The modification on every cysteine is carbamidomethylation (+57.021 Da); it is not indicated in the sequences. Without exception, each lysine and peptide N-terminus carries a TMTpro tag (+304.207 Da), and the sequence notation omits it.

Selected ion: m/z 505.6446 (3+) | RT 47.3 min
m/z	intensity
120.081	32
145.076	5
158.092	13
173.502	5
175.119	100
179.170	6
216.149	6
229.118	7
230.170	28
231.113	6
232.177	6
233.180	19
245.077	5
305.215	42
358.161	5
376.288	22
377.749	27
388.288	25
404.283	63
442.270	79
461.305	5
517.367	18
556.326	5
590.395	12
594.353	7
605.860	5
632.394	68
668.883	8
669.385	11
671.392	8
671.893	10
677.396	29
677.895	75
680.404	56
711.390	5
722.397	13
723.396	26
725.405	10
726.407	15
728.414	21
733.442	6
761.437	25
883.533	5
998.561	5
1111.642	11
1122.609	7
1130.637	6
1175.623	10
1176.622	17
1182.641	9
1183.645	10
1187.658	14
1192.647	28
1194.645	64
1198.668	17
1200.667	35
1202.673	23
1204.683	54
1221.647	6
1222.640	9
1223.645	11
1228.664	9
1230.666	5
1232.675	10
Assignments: 669.385 [y3 +M[Oxidation]AK], 883.533 [y5 +TI], 442.270 [y5++], 998.561 [y6 +D], 1111.642 [y7 +L], 556.326 [y7++], 404.283 [b1 +V], 517.367 [b2 +L], 632.394 [b3 +D], 733.442 [b4 +T], 376.288 [a1], 305.215 [cleaved tag]
Sequence: VLDTIM[Oxidation]AK [40%]
Observed mass: 1513.912 Da

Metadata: Organism of origin: Rattus norvegicus. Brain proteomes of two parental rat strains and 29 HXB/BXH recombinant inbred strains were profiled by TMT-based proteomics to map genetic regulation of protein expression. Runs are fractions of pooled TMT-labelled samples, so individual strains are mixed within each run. Experimental condition: material: whole brain. Digestion of the proteins employed trypsin. Instrument = Orbitrap Fusion; fragmentation = HCD.